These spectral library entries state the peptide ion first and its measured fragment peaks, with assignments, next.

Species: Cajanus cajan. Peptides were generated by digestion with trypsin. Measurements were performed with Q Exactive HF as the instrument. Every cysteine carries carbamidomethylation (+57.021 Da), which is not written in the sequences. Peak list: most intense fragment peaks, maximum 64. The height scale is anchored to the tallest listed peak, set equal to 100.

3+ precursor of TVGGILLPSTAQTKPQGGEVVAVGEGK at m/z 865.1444
173.128	58	a2
200.139	9	?
201.123	16	b2
204.134	19	y2
222.712	17	?
227.175	6	internal IL
228.134	20	internal GGI
230.150	6	a3
268.129	8	internal PST-H2O
269.186	6	?
286.139	7	internal PST
296.197	8	?
297.155	13	b4-H2O
299.207	7	?
311.171	15	?
313.223	10	?
315.166	20	b4
329.182	8	?
341.218	26	internal GGIL
357.176	8	internal PSTA
365.219	7	?
382.245	8	?
390.198	43	y4
400.255	15	a5
409.282	6	?
410.240	28	b5-H2O
424.255	9	?
426.308	6	?
428.250	14	b5
469.204	7	internal PQGGE
485.236	15	internal PSTAQ
489.266	20	y5
496.312	8	?
513.340	9	a6
523.324	34	b6-H2O
541.334	8	b6
560.304	30	y6
568.272	16	internal PQGGEV
586.283	10	internal PSTAQT
636.407	10	b7-H2O
659.371	15	y7
667.340	10	?
714.379	24	?
726.379	7	?
738.376	10	?
827.461	6	?
827.939	7	y17²⁺
837.448	9	?
878.464	7	y18²⁺
921.979	7	y19²⁺
939.487	6	?
961.504	13	y20-H2O²⁺
970.508	100	y20²⁺
1001.524	11	y11
1027.048	15	y21²⁺
1083.591	15	y22²⁺
1197.153	6	y25²⁺
1226.638	82	y13
1354.729	13	y14
1380.710	9	?
1451.745	9	?
1455.777	14	y15
1550.818	10	?
1940.006	10	y20
Certainty: 0.99

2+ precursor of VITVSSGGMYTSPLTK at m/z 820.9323
136.076	7	Imm-Y
147.113	6	y1
155.118	2	?
173.129	40	internal TV-CO
183.149	5	internal PL-CO
185.165	74	a2
187.108	5	internal VS
197.128	9	internal IT-H2O
201.124	15	internal TV
211.144	7	internal PL
213.160	55	b2
215.139	9	internal IT
222.219	19	?
230.150	7	y2-H2O
235.145	4	?
248.161	23	y2
268.202	5	?
270.145	6	internal TVS-H2O
270.182	6	?
280.165	3	?
288.155	7	internal TVS
296.197	71	b3-H2O
302.552	5	?
312.191	8	internal PLT
314.207	35	b3
338.207	2	?
361.245	6	y3
367.270	6	?
369.213	4	?
371.228	2	?
381.214	2	?
383.229	7	?
395.265	16	b4-H2O
399.224	5	internal TSPL
420.156	2	?
440.286	8	y4-H2O
452.249	5	?
458.297	93	y4
471.220	2	?
527.319	6	y5-H2O
545.329	35	y5
579.225	4	?
646.377	25	y6
648.245	2	?
666.256	6	?
753.286	4	?
771.294	2	?
791.431	2	y7-H2O
809.440	33	y7
856.487	16	?
940.482	11	y8
971.515	4	?
997.504	22	y9
1054.524	40	y10
1123.543	2	y11-H2O
1141.556	47	y11
1192.562	2	?
1210.575	11	y12-H2O
1228.588	100	y12
1309.649	2	y13-H2O
1327.655	21	y13
1410.696	5	y14-H2O
1428.702	31	y14
1431.708	2	?
Certainty: 0.99

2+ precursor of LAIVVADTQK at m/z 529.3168
130.086	8	y1-NH3
136.076	15	?
143.118	7	internal VA-CO
147.113	15	y1
157.108	3	?
157.134	46	a2
171.113	8	internal VA
171.149	7	internal VV-CO
175.119	27	?
183.149	7	?
185.129	63	b2
185.165	32	internal IV-CO
187.072	3	internal AD
199.145	7	internal VV
201.123	4	?
213.160	19	internal IV
215.139	3	?
217.082	9	internal DT
225.171	7	?
230.114	15	internal TQ
240.134	12	?
242.150	7	?
253.191	11	?
257.161	11	y2-H2O
258.145	16	y2-NH3
268.129	4	?
270.108	6	?
275.172	13	y2
284.197	12	internal AIV
286.140	8	internal VAD
298.212	25	b3
302.579	10	?
312.178	3	?
312.228	4	internal IVV
327.131	3	?
361.219	4	?
369.177	7	?
376.219	32	y3
383.265	4	internal AIVV
387.187	7	internal VADT
416.178	3	internal ADTQ
425.262	3	?
426.266	9	?
430.277	10	?
458.272	26	?
473.235	8	y4-H2O
491.246	21	y4
497.237	3	?
512.320	16	?
515.246	7	?
544.274	4	y5-H2O
562.283	42	y5
562.323	11	?
563.327	12	?
579.326	3	?
643.341	3	y6-H2O
661.352	100	y6
675.405	8	?
676.408	11	?
702.341	4	?
760.420	70	y7
842.352	3	?
873.505	25	y8
944.541	10	y9
Certainty: 0.99

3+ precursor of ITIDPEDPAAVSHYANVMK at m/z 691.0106
130.087	17	y1-NH3
136.076	7	Imm-Y
142.123	28	?
147.113	29	y1
152.107	6	?
159.092	8	?
169.097	13	internal PA
171.113	6	internal AV
172.072	6	?
173.129	7	?
175.119	7	?
185.093	8	internal DP-CO
187.144	100	a2
197.129	27	b2-H2O
199.108	18	internal PE-CO
201.123	17	internal ID-CO
213.087	17	internal DP
215.139	61	b2
226.118	5	?
227.103	22	internal PE
229.119	6	internal ID
233.165	18	?
240.135	17	internal PAA
261.160	7	?
278.153	22	y2
302.581	8	?
303.177	6	?
310.212	8	b3-H2O
324.119	6	internal DPE-H2O
330.165	16	internal TID
339.203	8	internal PAAV
342.129	81	internal DPE
355.161	7	internal DPAA
457.156	24	internal DPED
469.764	6	?
491.263	7	y4
510.219	6	internal PEDPA
543.596	7	?
560.287	7	y10²⁺
563.298	6	?
581.258	15	internal PEDPAA
626.782	7	?
644.328	54	y12²⁺
672.310	9	?
682.381	6	?
694.375	15	?
701.845	23	y13²⁺
725.365	21	y6
814.892	24	y15²⁺
829.454	7	?
862.425	16	y7
872.404	5	y16²⁺
912.512	7	?
949.456	44	y8
983.502	7	?
1007.575	6	?
1010.506	14	?
1048.522	27	y9
1111.592	8	?
1119.568	27	y10
1141.550	9	?
1190.597	8	y11
1287.653	65	y12
1402.684	17	y13
Certainty: 0.99

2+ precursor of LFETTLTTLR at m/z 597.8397
130.086	5	?
136.076	20	?
169.097	3	?
175.119	21	y1
215.139	3	internal TL
222.318	27	?
222.332	19	?
233.165	70	a2
249.123	4	internal FE-CO
261.159	23	b2
277.118	4	internal FE
298.175	5	?
302.553	7	?
322.599	3	?
345.156	3	?
389.251	4	y3
490.298	24	y4
603.383	25	y5
660.407	4	?
691.363	3	?
694.461	13	?
704.432	26	y6
761.450	3	?
805.478	64	y7
890.498	3	?
916.509	18	y8-H2O
934.520	100	y8
1081.590	19	y9
Certainty: 0.99